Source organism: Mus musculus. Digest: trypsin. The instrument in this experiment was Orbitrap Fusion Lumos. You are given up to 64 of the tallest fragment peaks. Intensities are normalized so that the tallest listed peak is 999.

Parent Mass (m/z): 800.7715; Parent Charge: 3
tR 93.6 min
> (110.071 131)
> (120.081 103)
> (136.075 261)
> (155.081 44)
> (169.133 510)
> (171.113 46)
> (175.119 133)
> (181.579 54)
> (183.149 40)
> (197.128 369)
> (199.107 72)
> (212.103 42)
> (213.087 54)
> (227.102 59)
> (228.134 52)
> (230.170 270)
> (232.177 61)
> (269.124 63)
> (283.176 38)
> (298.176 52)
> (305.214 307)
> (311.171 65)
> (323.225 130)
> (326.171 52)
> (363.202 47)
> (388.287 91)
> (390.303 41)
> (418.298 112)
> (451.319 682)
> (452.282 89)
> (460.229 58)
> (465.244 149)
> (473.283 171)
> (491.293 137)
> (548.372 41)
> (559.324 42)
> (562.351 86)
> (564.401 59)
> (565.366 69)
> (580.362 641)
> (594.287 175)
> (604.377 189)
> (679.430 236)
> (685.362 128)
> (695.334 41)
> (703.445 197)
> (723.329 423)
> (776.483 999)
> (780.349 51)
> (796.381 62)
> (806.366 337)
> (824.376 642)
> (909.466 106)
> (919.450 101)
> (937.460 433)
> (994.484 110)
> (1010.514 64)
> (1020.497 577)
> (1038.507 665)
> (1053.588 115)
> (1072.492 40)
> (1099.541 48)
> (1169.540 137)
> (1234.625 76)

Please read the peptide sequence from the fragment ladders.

The 3+ precursor at m/z 800.7715 corresponds to a neutral mass of 2399.293 Da.

The y ladder begins at 19.018 (water plus a proton) and is read from the C-terminus:
y1 451.319: +432.301 = K(+304.21)
y2 580.362: +129.043 = E
y3 679.430: +99.068 = V
y4 776.483: +97.053 = P
y(n) 1053.588: +277.105 = tentatively N + Y, order unknown
The gap from the last y ion to the whole peptide (MH+) is 1346.71, which corresponds to unidentified residues

b ladder from the N-terminus, baseline proton = 1.007:
b1 465.244: +464.237 = C(+57.02) with the terminal +304.21
b2 594.287: +129.043 = E
b3 723.329: +129.042 = E
b4 824.376: +101.047 = T
b5 937.460: +113.084 = L/I
b6 1038.507: +101.047 = T
b8 1234.625: +196.118 = tentatively P + V, order unknown

b 1234.625 plus y 1053.588 differs from the neutral mass plus two protons by 113.09 = L/I

Sequence with mass gaps: [TMTpro]-C[Carbamidomethyl]EETLT(196.118 Da)L(277.105 Da)PVEK[TMTpro]. Each L may be isoleucine.

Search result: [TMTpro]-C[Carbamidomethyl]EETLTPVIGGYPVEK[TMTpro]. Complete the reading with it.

- PV: calculated 196.121, observed 196.118
- GGY: calculated 277.106, observed 277.105
Peptide mass: 2399.290 Da (calculated).

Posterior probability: 99%
Fragment matches:
m/z 451.319: y1
m/z 580.362: y2
m/z 679.430: y3
m/z 776.483: y4
m/z 1053.588: y7
m/z 465.244: b1
m/z 594.287: b2
m/z 723.329: b3
m/z 824.376: b4
m/z 937.460: b5
m/z 1038.507: b6
m/z 1234.625: b8
m/z 562.351: y2-H2O
m/z 806.366: b4-H2O
m/z 919.450: b5-H2O
m/z 1020.497: b6-H2O
m/z 695.334: a3
m/z 796.381: a4
m/z 909.466: a5
m/z 1010.514: a6
m/z 169.133: int PV-CO
m/z 171.113: int IG
m/z 197.128: int PV
m/z 199.107: int TP
m/z 228.134: int IGG
m/z 298.176: int TPV
m/z 326.171: int PVE
m/z 136.075: Y immonium
m/z 305.214: whole tag